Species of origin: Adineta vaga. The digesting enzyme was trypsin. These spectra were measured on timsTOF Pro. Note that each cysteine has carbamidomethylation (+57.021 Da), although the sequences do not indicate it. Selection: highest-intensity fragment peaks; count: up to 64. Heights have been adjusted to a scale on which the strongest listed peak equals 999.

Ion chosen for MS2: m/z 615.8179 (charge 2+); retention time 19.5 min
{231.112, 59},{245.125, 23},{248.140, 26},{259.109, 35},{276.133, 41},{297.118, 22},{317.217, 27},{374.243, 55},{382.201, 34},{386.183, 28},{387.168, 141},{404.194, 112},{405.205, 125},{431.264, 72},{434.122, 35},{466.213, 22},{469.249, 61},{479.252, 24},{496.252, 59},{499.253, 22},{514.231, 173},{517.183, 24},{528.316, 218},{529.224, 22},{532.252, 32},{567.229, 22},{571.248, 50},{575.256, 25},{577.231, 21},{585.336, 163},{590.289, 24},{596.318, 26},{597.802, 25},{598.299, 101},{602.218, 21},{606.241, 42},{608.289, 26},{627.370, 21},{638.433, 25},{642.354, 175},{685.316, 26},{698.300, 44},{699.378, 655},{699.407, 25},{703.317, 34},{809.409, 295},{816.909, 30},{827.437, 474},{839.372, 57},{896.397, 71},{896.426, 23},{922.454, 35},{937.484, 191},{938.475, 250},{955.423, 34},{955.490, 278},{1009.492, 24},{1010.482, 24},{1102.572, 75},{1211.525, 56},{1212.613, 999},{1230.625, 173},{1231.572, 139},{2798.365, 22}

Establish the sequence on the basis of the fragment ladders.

The 2+ precursor at m/z 615.8179 corresponds to a neutral mass of 1229.621 Da.

y ladder, starting at 19.018 for water plus a proton, read from the C-terminus:
y ion 317.217: +298.199 = a gap (residues unknown)
y ion 374.243: +57.026 = G
y ion 431.264: +57.021 = G
y ion 528.316: +97.052 = P
y ion 585.336: +57.020 = G
y ion 642.354: +57.018 = G
y ion 699.378: +57.024 = G
y ion 827.437: +128.059 = Q
y ion 955.490: +128.053 = Q
y ion 1102.572: +147.082 = F
Difference between MH+ and the last y ion: 128.06 = Q

Beginning at a proton (1.007), read the b ions from the N-terminus:
b2 276.133: +275.126 = a mass that would fit F + Q, or K + M(+15.99)
b3 404.194: +128.061 = Q
b4 532.252: +128.058 = Q
b ion 703.317: +171.065 = a mass that would fit G + N

Combined: QFQQGGGPGG[298.199]. These steps give only the mass of each gap.

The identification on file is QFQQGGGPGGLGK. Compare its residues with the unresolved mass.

- LGK: calculated 298.200, observed 298.199
Whole peptide: calculated 1229.615 Da, measured 1229.621.

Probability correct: 0.99
Identified fragments:
699.378  y9
827.437  y10
955.490  y11
938.475  y11-NH3
528.316  y6
642.354  y8
514.231  b4-H2O
1230.625  prec
585.336  y7
387.168  b3-NH3
404.194  b3
1102.572  y12
431.264  y5
896.397  b10-H2O
839.372  b9-H2O
374.243  y4
276.133  b2
259.109  b2-NH3
703.317  b7
532.252  b4
386.183  b3-H2O
317.217  y3
248.140  a2
685.316  b7-H2O
1010.482  b11-NH3
1009.492  b11-H2O